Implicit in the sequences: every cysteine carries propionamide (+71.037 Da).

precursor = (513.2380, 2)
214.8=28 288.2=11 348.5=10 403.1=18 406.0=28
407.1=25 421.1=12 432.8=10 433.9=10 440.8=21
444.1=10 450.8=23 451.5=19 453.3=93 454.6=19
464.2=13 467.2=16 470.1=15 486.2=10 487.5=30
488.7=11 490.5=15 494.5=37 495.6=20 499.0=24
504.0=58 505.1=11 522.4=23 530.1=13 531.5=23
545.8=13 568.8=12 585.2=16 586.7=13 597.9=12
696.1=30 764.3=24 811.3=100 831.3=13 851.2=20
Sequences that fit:
1) DVDCAYLR 0.99
Error: -3.2 ppm; Intensity explained: 24%; Bond coverage: 4 of 7; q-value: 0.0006; Precursor neutral mass: 1024.461 Da; Order taken from the database: D1-V2, C4-Y6
Fragment ions:
214.8=28[b2] 288.2=11[y2] 348.5=10[unassigned] 403.1=18[unassigned] 406.0=28[y6^2]
407.1=25[unassigned] 421.1=12[unassigned] 432.8=10[unassigned] 433.9=10[unassigned] 440.8=21[unassigned]
444.1=10[unassigned] 450.8=23[unassigned] 451.5=19[unassigned] 453.3=93[unassigned] 454.6=19[unassigned]
464.2=13[unassigned] 467.2=16[unassigned] 470.1=15[unassigned] 486.2=10[unassigned] 487.5=30[unassigned]
488.7=11[unassigned] 490.5=15[unassigned] 494.5=37[unassigned] 495.6=20[unassigned] 499.0=24[unassigned]
504.0=58[unassigned] 505.1=11[unassigned] 522.4=23[unassigned] 530.1=13[unassigned] 531.5=23[unassigned]
545.8=13[unassigned] 568.8=12[unassigned] 585.2=16[unassigned] 586.7=13[unassigned] 597.9=12[unassigned]
696.1=30[y5] 764.3=24[unassigned] 811.3=100[y6] 831.3=13[unassigned] 851.2=20[b7]

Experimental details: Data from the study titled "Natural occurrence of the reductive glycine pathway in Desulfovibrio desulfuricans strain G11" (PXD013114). The sample is from Desulfovibrio falkowii. Recorded for this sample: strain: G11 (DSM 7057); material: cells; medium: heterotrophic (acetate/H2/CO2/sulphate); time: late exponential phase. Proteins were digested with trypsin. Mass spectrometer LTQ Orbitrap, fragmentation CID. Fragments were measured at unit resolution, so match them within 0.5 m/z.